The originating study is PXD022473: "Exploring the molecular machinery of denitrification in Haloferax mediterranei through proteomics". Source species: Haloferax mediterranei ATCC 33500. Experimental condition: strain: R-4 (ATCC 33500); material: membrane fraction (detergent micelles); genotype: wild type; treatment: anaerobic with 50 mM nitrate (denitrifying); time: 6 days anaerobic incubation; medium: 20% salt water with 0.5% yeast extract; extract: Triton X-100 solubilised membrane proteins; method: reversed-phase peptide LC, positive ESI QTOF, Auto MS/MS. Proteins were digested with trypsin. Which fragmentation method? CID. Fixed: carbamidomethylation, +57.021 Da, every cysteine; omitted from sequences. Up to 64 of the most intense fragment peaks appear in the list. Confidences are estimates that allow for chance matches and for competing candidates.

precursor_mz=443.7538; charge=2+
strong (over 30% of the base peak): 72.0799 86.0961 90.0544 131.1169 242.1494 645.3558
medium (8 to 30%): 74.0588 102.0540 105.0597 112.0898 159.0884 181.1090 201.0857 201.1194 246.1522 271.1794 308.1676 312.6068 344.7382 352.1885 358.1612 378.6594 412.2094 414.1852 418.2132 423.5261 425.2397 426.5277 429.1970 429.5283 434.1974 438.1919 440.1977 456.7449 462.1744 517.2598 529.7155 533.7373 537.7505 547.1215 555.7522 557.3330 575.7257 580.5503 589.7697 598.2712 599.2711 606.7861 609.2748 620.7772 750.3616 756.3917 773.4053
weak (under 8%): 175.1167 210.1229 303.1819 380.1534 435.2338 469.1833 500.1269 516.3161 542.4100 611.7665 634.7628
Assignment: LQEDIIR - high, 95%
Mods: none
Mass error: +1.2 ppm
Explained intensity: 30%
Cleavages seen: 4 of 6
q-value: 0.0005
Protein: HEAT repeat containing protein (HFX_4074, I3R958)
Location: 414-420
Protein's organism: Haloferax mediterranei
Order not shown by the fragments: D4-I6
Identified fragments: immonium L/I 86.0961, immonium E 102.0540, y(1) 175.1167, b(2) 242.1494, y(2)-NH3 271.1794, EDI internal 358.1612, precursor-NH3++ 435.2338, y(4) 516.3161, y(5) 645.3558, y(6)-NH3 756.3917, y(6) 773.4053